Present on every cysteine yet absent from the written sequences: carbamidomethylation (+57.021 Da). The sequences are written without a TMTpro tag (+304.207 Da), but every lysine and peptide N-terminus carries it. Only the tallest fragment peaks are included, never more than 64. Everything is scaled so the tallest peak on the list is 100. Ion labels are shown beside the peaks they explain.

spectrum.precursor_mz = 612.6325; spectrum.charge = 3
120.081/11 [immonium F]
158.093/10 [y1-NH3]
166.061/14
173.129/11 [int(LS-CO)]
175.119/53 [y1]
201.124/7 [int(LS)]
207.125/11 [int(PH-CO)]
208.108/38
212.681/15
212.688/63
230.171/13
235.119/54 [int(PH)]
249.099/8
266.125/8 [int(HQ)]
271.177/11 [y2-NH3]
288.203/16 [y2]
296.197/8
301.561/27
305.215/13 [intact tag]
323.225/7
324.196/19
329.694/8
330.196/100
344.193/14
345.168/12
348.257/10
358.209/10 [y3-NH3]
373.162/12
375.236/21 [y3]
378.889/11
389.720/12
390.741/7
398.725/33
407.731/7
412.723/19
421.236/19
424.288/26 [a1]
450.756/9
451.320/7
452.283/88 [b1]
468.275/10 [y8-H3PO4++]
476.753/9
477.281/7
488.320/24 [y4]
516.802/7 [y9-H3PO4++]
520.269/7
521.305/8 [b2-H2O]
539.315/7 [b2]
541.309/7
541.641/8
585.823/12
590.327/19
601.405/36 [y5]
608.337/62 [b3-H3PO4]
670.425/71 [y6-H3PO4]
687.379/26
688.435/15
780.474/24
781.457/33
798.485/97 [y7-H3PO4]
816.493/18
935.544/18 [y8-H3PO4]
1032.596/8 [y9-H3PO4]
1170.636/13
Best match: FSS(+79.97)PHQS(+79.97)LLSIR
ID confidence: 99%
Elemental formula: C69[13C]7H125N19[15N]2O27P2; Calculated monoisotopic mass: 1834.8705 Da; Precursor error: +2.8 ppm; Share of listed intensity explained: 50%; Backbone bonds with an ion: 7 of 11; Neutral mass: 1834.876 Da; Residues the ladder does not order: S3-S7

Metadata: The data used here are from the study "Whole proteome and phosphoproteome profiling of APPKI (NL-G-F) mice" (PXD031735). Sample species: Mus musculus. Sample details: material: brain. The peptides result from digestion with trypsin. Peptides were fragmented with HCD and the spectra were recorded on Q Exactive HF.